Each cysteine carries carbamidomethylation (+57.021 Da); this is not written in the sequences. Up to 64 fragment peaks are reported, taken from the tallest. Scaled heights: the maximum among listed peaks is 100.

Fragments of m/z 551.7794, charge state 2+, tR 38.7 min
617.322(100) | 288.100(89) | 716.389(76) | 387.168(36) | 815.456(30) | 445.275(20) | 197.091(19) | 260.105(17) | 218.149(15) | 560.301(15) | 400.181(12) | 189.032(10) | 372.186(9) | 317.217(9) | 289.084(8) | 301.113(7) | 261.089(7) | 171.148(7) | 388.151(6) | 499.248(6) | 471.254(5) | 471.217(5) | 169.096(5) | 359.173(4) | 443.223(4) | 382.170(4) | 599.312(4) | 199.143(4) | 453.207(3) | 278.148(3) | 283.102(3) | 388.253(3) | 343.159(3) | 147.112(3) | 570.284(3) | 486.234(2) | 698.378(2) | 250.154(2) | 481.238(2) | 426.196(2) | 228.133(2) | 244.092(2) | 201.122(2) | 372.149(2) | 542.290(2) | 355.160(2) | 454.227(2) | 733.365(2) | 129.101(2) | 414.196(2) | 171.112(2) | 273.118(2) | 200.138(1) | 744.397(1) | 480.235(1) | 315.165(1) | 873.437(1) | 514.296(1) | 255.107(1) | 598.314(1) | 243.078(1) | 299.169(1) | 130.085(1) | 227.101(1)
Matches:
  [+26.0157]-NM[+15.9949]VVNEVQK (90%)
Mods: an acetaldehyde adduct on the N-terminus and oxidation on M2 | Monoisotopic mass: 1101.5488 Da | Precursor error: -4.2 ppm | Share of listed intensity explained: 65% | Backbone bonds with an ion: 4 of 8 | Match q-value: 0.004 | Protein: Integrin alpha-2 (Itga2, Q62469) | Location: 725-733 | Taxon: Mus musculus | Precursor neutral mass: 1101.544 Da | Stretches of unproven order: N1-M2, N5-Q8
Annotated peaks:
m/z 617.322: y(5)
m/z 288.100: b(2)
m/z 716.389: y(6)
m/z 387.168: b(3)
m/z 815.456: y(7)
m/z 260.105: a(2)
m/z 171.148: internal VV-CO
m/z 471.217: internal NEVQ
m/z 359.173: a(3)
m/z 599.312: y(5)-H2O
m/z 199.143: internal VV
m/z 343.159: internal VNE
m/z 147.112: y(1)
m/z 486.234: b(4)
m/z 698.378: y(6)-H2O
m/z 228.133: internal VQ
m/z 244.092: internal NE
m/z 129.101: y(1)-H2O
m/z 200.138: internal VQ-CO
m/z 130.085: y(1)-NH3

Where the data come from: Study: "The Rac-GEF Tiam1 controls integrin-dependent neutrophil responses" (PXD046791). Material from Mus musculus was analysed. Sample conditions: material: neutrophils; treatment: fMLP; bait GST-Rac1-G15A; extract: GST-Rac1-G15A pull-down, high-pH reversed-phase fractions. The digest was prepared with trypsin. Fragment spectra were generated by HCD and measured on Orbitrap Fusion Lumos.